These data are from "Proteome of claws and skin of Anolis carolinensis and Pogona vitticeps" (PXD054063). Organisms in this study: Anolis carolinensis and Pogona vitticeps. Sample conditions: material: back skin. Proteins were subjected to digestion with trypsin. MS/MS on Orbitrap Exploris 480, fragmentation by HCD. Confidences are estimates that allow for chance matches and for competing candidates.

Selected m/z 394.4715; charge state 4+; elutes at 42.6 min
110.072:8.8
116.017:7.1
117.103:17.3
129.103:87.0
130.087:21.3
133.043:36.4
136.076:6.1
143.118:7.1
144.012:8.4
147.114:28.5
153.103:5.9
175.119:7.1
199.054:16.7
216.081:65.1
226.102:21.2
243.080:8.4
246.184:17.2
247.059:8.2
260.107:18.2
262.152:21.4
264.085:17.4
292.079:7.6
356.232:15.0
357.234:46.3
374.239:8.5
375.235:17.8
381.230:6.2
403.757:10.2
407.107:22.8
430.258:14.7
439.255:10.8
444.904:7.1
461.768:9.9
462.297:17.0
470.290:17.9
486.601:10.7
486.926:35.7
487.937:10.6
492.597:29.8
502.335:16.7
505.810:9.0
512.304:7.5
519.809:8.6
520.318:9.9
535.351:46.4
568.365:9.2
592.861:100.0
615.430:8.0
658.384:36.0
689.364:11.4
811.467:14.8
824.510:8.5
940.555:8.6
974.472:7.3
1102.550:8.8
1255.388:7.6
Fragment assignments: 129.103 = y1-H2O; 130.087 = y1-NH3; 133.043 = imm(C(cam)); 147.114 = y1; 246.184 = y2; 260.107 = b2; 356.232 = y3-H2O; 357.234 = y9(3+); 374.239 = y3; 407.107 = int. C(+57.02)MD; 439.255 = y11(3+); 470.290 = y8-NH3(2+); 492.597 = y12(3+); 502.335 = y4; 535.351 = y9(2+); 592.861 = y10(2+); 615.430 = y5; 658.384 = y11(2+)
ID: VC(+57.02)MDLRANLKQVK
Match confidence: high, 99%
Calculated mass: 1573.8433 Da; Precursor error: +8.6 ppm; Intensity explained: 54%; Bonds covered: 9 of 12; Order taken from the database: L5-N8